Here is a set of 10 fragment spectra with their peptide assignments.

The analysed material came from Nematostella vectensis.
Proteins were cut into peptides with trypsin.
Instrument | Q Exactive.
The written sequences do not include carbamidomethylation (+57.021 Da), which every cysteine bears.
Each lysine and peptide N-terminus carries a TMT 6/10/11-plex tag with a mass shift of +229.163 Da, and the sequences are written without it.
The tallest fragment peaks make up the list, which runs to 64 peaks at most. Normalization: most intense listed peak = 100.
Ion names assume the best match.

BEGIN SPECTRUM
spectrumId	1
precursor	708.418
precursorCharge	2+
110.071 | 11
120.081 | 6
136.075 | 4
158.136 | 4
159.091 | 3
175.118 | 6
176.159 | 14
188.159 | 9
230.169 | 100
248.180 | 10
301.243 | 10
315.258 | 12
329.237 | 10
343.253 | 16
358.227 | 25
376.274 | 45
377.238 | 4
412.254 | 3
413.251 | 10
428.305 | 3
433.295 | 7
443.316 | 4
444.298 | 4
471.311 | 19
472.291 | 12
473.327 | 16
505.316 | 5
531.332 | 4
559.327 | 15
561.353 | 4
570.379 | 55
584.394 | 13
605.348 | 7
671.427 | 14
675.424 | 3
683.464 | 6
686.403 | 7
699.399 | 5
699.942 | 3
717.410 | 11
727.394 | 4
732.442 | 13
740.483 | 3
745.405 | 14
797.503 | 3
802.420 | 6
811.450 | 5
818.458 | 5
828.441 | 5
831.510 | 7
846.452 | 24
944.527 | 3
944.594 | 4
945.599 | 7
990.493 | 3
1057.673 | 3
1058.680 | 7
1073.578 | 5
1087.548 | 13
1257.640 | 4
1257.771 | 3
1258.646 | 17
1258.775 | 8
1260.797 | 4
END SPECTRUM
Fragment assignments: 376.274 -> y1+, 473.327 -> y2+, 570.379 -> y3+, 671.427 -> y4+, 1073.578 -> y7+, 343.253 -> b1+, 472.291 -> b2+, 559.327 -> b3+, 745.405 -> b4+, 846.452 -> b5+, 727.394 -> b4-H2O+, 828.441 -> b5-H2O+, 315.258 -> a1+, 444.298 -> a2+, 531.332 -> a3+, 717.410 -> a4+, 818.458 -> a5+, 159.091 -> imm W, 230.169 -> tag ion
Best hit: IESWTPPK
Match probability: 99%

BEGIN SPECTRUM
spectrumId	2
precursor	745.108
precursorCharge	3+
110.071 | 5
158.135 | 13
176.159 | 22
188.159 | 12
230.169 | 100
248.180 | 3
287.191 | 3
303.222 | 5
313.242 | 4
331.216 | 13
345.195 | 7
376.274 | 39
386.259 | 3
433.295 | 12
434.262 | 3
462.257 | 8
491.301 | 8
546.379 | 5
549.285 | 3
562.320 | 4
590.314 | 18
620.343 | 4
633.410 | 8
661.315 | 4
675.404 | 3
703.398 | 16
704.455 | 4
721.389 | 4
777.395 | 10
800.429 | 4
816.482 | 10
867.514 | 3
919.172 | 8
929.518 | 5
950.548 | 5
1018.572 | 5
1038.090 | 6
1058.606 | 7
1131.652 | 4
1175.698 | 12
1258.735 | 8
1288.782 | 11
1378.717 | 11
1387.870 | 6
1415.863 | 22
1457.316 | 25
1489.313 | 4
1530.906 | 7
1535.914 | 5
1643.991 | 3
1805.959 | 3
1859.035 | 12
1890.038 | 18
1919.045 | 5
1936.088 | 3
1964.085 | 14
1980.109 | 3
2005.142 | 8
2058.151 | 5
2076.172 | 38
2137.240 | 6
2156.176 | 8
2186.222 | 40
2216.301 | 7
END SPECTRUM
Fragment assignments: 376.274 -> y1+, 491.301 -> y2+, 620.343 -> y3+, 721.389 -> y4+, 1175.698 -> y6+, 1288.782 -> y7+, 1530.906 -> y9+, 1643.991 -> y10+, 331.216 -> b1+, 462.257 -> b2+, 590.314 -> b3+, 703.398 -> b4+, 816.482 -> b5+, 1058.606 -> b7+, 1415.863 -> b8+, 929.518 -> b12++, 800.429 -> y5-H2O+, 303.222 -> a1+, 434.262 -> a2+, 562.320 -> a3+, 675.404 -> a4+, 1387.870 -> a8+, 230.169 -> tag ion
Best hit: TMQLLEIKPTEDK
Match probability: 99%

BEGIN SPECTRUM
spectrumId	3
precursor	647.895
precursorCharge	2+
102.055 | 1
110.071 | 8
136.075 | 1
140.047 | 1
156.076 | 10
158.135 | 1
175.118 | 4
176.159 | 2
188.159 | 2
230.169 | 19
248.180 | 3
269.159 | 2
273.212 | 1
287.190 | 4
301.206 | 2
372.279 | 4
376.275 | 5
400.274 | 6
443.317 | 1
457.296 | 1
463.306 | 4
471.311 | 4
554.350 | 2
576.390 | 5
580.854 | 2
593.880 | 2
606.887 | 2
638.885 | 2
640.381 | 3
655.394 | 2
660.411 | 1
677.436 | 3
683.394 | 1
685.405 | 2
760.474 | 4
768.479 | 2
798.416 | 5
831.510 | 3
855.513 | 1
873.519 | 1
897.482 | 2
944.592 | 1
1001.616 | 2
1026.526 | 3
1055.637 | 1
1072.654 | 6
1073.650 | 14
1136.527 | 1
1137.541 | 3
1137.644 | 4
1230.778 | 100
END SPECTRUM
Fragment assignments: 376.275 -> y1+, 463.306 -> y2+, 576.390 -> y3+, 677.436 -> y4+, 287.190 -> b1+, 400.274 -> b2+, 471.311 -> b3+, 660.411 -> y4-NH3+, 760.474 -> y5-CH4SO+, 831.510 -> y6-CH4SO+, 944.592 -> y7-CH4SO+, 554.350 -> b4-CH4SO+, 655.394 -> b5-CH4SO+, 768.479 -> b6-CH4SO+, 855.513 -> b7-CH4SO+, 372.279 -> a2+, 443.317 -> a3+, 638.885 -> prec-H2O++, 230.169 -> tag ion
Best hit: GLAM[+15.9949]TLSK
Match probability: 99%

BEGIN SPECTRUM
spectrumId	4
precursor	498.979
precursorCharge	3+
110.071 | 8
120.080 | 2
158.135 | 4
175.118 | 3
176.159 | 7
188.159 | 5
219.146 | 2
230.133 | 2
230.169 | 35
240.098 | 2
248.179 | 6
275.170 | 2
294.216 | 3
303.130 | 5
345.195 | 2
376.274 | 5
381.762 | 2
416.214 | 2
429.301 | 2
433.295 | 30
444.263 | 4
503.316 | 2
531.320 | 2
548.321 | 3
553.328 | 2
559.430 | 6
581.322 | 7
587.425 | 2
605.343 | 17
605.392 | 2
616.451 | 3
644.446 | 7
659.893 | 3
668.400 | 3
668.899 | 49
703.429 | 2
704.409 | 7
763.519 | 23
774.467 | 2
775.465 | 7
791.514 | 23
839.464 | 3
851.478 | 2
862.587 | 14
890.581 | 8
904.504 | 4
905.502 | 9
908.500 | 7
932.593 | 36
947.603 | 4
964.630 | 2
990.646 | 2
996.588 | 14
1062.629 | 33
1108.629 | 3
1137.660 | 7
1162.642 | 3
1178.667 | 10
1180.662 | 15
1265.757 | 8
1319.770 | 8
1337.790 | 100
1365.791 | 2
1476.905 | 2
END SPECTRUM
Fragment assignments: 376.274 -> y1+, 433.295 -> y2+, 548.321 -> y3+, 605.343 -> y4+, 704.409 -> y5+, 851.478 -> y6+, 908.500 -> y7+, 587.425 -> b1+, 294.216 -> b1++, 644.446 -> b2+, 791.514 -> b3+, 890.581 -> b4+, 947.603 -> b5+, 1062.629 -> b6+, 559.430 -> a1+, 616.451 -> a2+, 763.519 -> a3+, 862.587 -> a4+, 120.080 -> imm F, 230.169 -> tag ion
Best hit: KGFVGDGK
Match probability: 99%

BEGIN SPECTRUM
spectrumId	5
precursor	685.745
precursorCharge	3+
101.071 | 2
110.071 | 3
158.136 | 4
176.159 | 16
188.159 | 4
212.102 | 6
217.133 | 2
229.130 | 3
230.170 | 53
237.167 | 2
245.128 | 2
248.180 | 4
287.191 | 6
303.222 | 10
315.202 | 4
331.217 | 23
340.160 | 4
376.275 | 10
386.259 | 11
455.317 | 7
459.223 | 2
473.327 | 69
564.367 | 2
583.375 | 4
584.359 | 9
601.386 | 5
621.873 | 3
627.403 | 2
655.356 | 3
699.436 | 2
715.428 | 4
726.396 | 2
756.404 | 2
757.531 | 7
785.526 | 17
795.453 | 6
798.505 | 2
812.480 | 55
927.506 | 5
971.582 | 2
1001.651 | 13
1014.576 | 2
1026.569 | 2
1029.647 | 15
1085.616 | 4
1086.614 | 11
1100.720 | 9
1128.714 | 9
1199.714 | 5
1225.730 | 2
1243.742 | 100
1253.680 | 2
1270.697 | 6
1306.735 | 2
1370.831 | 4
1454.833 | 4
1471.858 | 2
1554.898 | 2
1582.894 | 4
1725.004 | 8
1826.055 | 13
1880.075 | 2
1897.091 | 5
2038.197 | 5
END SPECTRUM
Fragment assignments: 376.275 -> y1+, 473.327 -> y2+, 237.167 -> y2++, 601.386 -> y3+, 715.428 -> y4+, 812.480 -> y5+, 927.506 -> y6+, 1026.569 -> y7+, 1270.697 -> y9+, 1725.004 -> y11+, 331.217 -> b1+, 785.526 -> b3+, 1029.647 -> b5+, 1128.714 -> b6+, 1243.742 -> b7+, 1454.833 -> b9+, 1582.894 -> b10+, 455.317 -> y2-H2O+, 583.375 -> y3-H2O+, 584.359 -> y3-NH3+, 795.453 -> y5-NH3+, 1253.680 -> y9-NH3+, 1225.730 -> b7-H2O+, 303.222 -> a1+, 757.531 -> a3+, 1001.651 -> a5+, 1100.720 -> a6+, 1554.898 -> a10+, 212.102 -> int. PN, 217.133 -> int. PF-CO, 245.128 -> int. PF, 340.160 -> int. PNQ, 459.223 -> int. PFVD, 699.436 -> int. PKPF, 798.505 -> int. PKPFV, 101.071 -> imm Q, 230.170 -> tag ion
Best hit: TPKPFVDPNQPK
Match probability: 99%

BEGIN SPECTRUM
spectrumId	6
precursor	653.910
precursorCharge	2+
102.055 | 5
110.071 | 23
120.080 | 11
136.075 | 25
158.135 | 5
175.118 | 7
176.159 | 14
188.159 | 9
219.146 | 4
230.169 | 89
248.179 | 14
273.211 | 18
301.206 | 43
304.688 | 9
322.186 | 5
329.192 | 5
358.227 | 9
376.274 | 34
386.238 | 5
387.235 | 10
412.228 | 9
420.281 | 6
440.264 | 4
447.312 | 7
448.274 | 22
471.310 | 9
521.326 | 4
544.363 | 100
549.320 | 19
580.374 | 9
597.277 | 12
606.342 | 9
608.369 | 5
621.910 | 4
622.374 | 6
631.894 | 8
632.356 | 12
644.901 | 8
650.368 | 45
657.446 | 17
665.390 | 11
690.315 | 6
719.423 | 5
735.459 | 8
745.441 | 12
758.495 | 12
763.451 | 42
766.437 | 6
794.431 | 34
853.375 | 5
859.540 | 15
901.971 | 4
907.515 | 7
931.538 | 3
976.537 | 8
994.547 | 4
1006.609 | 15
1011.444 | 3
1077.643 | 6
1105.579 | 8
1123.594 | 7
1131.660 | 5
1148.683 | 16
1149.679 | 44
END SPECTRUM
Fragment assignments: 376.274 -> y1+, 447.312 -> y2+, 544.363 -> y3+, 657.446 -> y4+, 758.495 -> y5+, 859.540 -> y6+, 1006.609 -> y7+, 301.206 -> b1+, 448.274 -> b2+, 549.320 -> b3+, 650.368 -> b4+, 763.451 -> b5+, 931.538 -> b7+, 632.356 -> b4-H2O+, 745.441 -> b5-H2O+, 273.211 -> a1+, 420.281 -> a2+, 521.326 -> a3+, 622.374 -> a4+, 735.459 -> a5+, 644.901 -> prec-H2O++, 120.080 -> imm F, 230.169 -> tag ion
Best hit: AFTTLPAK
Match probability: 99%

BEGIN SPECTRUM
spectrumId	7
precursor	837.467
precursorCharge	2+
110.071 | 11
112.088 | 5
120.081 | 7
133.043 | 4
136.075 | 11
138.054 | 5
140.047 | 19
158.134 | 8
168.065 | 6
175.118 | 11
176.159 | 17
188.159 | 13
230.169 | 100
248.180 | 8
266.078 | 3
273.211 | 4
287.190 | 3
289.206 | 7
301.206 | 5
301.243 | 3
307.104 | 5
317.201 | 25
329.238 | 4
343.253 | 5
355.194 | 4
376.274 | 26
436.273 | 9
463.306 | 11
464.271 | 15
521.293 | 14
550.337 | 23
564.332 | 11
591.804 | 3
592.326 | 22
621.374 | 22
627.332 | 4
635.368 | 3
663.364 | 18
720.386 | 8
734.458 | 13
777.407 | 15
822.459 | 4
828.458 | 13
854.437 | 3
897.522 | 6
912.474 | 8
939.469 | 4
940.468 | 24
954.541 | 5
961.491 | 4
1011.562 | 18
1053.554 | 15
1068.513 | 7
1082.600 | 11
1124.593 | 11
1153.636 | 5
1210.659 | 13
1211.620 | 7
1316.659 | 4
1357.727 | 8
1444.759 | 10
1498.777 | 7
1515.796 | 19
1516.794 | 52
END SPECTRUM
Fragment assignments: 376.274 -> y1+, 463.306 -> y2+, 550.337 -> y3+, 621.374 -> y4+, 734.458 -> y5+, 897.522 -> y6+, 954.541 -> y7+, 1011.562 -> y8+, 1082.600 -> y9+, 1153.636 -> y10+, 1210.659 -> y11+, 1357.727 -> y12+, 317.201 -> b1+, 464.271 -> b2+, 521.293 -> b3+, 592.326 -> b4+, 663.364 -> b5+, 720.386 -> b6+, 777.407 -> b7+, 940.468 -> b8+, 1053.554 -> b9+, 1124.593 -> b10+, 1211.620 -> b11+, 289.206 -> a1+, 436.273 -> a2+, 564.332 -> a4+, 635.368 -> a5+, 912.474 -> a8+, 828.458 -> prec-H2O++, 120.081 -> imm F, 136.075 -> imm Y, 230.169 -> tag ion
Best hit: SFGAAGGYIASSK
Match probability: 99%

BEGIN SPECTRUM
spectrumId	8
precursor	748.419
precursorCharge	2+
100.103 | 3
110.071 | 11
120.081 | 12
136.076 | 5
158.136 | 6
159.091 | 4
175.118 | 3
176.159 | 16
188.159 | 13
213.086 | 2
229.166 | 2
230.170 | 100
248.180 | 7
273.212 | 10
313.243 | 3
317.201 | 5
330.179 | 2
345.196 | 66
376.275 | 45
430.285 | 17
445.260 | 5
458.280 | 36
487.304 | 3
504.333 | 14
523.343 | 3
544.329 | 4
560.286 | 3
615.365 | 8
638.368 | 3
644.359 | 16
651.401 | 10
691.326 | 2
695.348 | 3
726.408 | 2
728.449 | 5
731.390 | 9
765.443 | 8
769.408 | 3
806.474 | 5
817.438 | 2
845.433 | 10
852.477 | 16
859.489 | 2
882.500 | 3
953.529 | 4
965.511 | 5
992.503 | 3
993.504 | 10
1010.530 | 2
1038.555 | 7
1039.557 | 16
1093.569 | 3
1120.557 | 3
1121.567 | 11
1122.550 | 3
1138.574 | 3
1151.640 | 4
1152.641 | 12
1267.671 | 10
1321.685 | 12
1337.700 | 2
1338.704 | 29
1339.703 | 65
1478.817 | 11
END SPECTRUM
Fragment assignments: 376.275 -> y1+, 504.333 -> y2+, 651.401 -> y3+, 765.443 -> y4+, 852.477 -> y5+, 1038.555 -> y6+, 1151.640 -> y7+, 345.196 -> b1+, 458.280 -> b2+, 644.359 -> b3+, 731.390 -> b4+, 845.433 -> b5+, 992.503 -> b6+, 1120.557 -> b7+, 487.304 -> y2-NH3+, 317.201 -> a1+, 430.285 -> a2+, 817.438 -> a5+, 120.081 -> imm F, 159.091 -> imm W, 230.170 -> tag ion
Best hit: DLWSNFQK
Match probability: 99%

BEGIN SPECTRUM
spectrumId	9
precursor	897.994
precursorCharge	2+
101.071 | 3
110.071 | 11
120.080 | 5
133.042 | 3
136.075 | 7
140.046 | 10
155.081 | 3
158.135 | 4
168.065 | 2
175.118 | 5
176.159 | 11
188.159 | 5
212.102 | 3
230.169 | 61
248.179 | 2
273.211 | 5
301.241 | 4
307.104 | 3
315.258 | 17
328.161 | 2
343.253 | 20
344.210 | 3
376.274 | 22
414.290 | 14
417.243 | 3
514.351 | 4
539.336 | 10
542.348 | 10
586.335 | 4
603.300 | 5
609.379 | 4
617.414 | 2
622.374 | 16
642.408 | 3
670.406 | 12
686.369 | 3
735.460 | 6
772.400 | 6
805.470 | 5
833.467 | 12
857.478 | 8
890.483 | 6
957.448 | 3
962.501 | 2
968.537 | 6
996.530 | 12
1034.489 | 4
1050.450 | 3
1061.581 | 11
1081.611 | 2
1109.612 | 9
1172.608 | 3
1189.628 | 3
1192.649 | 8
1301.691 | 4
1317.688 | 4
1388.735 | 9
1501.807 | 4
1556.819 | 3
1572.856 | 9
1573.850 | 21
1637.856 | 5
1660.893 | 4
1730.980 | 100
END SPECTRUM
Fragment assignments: 376.274 -> y1+, 539.336 -> y2+, 686.369 -> y3+, 343.253 -> b1+, 414.290 -> b2+, 542.348 -> b3+, 670.406 -> b4+, 833.467 -> b5+, 996.530 -> b6+, 1109.612 -> b7+, 622.374 -> y3-CH4SO+, 735.460 -> y4-CH4SO+, 1061.581 -> y6-CH4SO+, 1388.735 -> y9-CH4SO+, 1192.649 -> b8-CH4SO+, 315.258 -> a1+, 514.351 -> a3+, 642.408 -> a4+, 805.470 -> a5+, 968.537 -> a6+, 328.161 -> int. AQQ, 101.071 -> imm Q, 136.075 -> imm Y, 230.169 -> tag ion
Best hit: IAQQYYLM[+15.9949]YK
Match probability: 99%

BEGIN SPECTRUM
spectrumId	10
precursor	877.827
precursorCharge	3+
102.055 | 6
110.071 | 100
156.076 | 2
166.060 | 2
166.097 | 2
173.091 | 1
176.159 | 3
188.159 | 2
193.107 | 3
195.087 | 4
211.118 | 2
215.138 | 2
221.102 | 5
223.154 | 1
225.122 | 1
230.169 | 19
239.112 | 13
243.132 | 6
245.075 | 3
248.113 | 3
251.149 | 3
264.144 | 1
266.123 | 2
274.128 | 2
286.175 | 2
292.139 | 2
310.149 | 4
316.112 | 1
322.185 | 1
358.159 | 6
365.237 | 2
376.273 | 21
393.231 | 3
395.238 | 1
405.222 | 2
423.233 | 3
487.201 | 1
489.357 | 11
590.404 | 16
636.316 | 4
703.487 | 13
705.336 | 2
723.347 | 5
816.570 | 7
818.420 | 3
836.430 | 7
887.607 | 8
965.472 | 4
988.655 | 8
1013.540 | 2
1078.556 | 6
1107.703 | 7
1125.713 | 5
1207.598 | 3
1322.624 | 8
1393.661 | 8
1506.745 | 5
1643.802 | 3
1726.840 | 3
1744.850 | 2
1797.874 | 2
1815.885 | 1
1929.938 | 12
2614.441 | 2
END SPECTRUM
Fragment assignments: 376.273 -> y1+, 489.357 -> y2+, 590.404 -> y3+, 703.487 -> y4+, 816.570 -> y5+, 887.607 -> y6+, 988.655 -> y7+, 1125.713 -> y8+, 393.231 -> b1+, 636.316 -> b3+, 723.347 -> b4+, 836.430 -> b5+, 965.472 -> b6+, 1078.556 -> b7+, 1207.598 -> b8+, 1322.624 -> b9+, 1393.661 -> b10+, 1506.745 -> b11+, 1643.802 -> b12+, 1744.850 -> b13+, 1815.885 -> b14+, 1107.703 -> y8-H2O+, 705.336 -> b4-H2O+, 818.420 -> b5-H2O+, 1726.840 -> b13-H2O+, 1797.874 -> b14-H2O+, 365.237 -> a1+, 173.091 -> int. TA, 211.118 -> int. HT-CO, 215.138 -> int. LT, 221.102 -> int. HT-H2O, 223.154 -> int. IH-CO, 225.122 -> int. LE-H2O, 239.112 -> int. HT, 243.132 -> int. LE, 245.075 -> int. ED, 251.149 -> int. IH, 286.175 -> int. TAI, 292.139 -> int. HTA-H2O, 310.149 -> int. HTA, 316.112 -> int. EDA, 322.185 -> int. AIH, 358.159 -> int. LED, 423.233 -> int. AIHT, 487.201 -> int. ELED, 102.055 -> imm E, 110.071 -> imm H, 230.169 -> tag ion
Best hit: YNESLELEDAIHTAILTLK
Match probability: 99%